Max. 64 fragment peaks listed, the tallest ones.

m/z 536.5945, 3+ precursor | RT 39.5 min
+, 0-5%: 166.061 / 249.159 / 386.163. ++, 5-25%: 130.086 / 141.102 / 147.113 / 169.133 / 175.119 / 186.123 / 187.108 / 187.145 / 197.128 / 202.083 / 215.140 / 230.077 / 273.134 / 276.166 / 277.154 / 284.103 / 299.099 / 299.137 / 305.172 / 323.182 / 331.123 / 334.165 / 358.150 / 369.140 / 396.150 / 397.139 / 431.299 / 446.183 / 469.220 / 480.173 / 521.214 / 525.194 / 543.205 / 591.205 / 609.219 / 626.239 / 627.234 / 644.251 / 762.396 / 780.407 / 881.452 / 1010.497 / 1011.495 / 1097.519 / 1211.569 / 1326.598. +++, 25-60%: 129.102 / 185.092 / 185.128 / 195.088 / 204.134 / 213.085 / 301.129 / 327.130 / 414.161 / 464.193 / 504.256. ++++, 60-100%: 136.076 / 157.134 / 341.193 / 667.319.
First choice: LAPDNSETLYYHGK [almost certain, 99%]
Precursor mass error: -0.7 ppm | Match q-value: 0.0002 | Protein: TPR domain protein (TDE_1125, Q73NM7) | Protein positions: 199-212 | Organism: Treponema denticola | Precursor neutral mass: 1606.762 Da
Annotated peaks: y3+ 341.193, a2+ 157.134, Imm-Y 136.076, y5+ 667.319, y4+ 504.256, y1-H2O+ 129.102, internal PDN 327.130, internal PD 213.085, b2+ 185.128, internal YH 301.129, y2+ 204.134, internal PD-CO 185.092, internal YYH 464.193, internal PDNS 414.161, internal HG 195.088, y7+ 881.452, y6+ 780.407, internal TL-H2O 197.128, internal PDNSE 543.205, y1+ 147.113, y3-H2O+ 323.182, internal PDNSET 644.251, internal TL-CO 187.145, y1-NH3+ 130.086, y2-H2O+ 186.123, internal NS 202.083, internal DN 230.077, internal YH-CO 273.134, y11+ 1326.598, y5++ 334.165, y9+ 1097.519, y2-NH3+ 187.108, y8+ isotope 1011.495, internal YHG 358.150, y8+ 1010.497, y10+ 1211.569, internal TL 215.140, internal LY 277.154, internal NSE 331.123, internal YYHG 521.214, internal LY-CO 249.159

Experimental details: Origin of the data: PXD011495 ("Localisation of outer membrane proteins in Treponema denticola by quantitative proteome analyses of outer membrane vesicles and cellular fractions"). The sample was taken from Treponema denticola ATCC 35405. Sample details: strain: ATCC 35405. Proteins were proteolysed with trypsin. For these measurements the instrument was Q Exactive.